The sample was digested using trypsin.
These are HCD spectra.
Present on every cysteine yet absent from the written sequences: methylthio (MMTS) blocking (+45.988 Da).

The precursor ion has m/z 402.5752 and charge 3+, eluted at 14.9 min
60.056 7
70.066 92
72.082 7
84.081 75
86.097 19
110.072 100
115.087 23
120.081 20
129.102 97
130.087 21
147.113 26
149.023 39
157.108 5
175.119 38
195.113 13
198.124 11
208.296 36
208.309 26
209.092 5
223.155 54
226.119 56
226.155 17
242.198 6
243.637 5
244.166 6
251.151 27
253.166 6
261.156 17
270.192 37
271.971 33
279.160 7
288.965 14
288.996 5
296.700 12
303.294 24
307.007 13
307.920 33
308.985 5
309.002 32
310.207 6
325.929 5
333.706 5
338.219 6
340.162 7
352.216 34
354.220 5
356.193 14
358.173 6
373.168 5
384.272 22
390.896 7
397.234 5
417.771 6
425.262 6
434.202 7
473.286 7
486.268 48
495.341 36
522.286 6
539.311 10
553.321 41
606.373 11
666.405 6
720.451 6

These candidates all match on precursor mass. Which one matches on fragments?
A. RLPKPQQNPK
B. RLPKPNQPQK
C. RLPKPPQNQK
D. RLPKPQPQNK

The peptide is RLPKPQPQNK (D). b and y ion matches: 9 for A, 5 for B, 6 for C and 11 for D.

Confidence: confident
Explained peaks: 70.066 = Imm-P | 84.081 = Imm-K-NH3 | 86.097 = Imm-L/I | 129.102 = y1-H2O+ | 130.087 = y1-NH3+ | 147.113 = y1+ | 175.119 = b3-H2O++ | 195.113 = y3++ | 242.198 = a2+ | 243.637 = y4++ | 253.166 = b2-NH3+ | 261.156 = y2+ | 270.192 = b2+ | 296.700 = b5++ | 340.162 = internal PQN | 352.216 = b6-NH3++ | 356.193 = y6++ | 473.286 = b8++ | 486.268 = y4+ | 495.341 = b4+ | 720.451 = b6+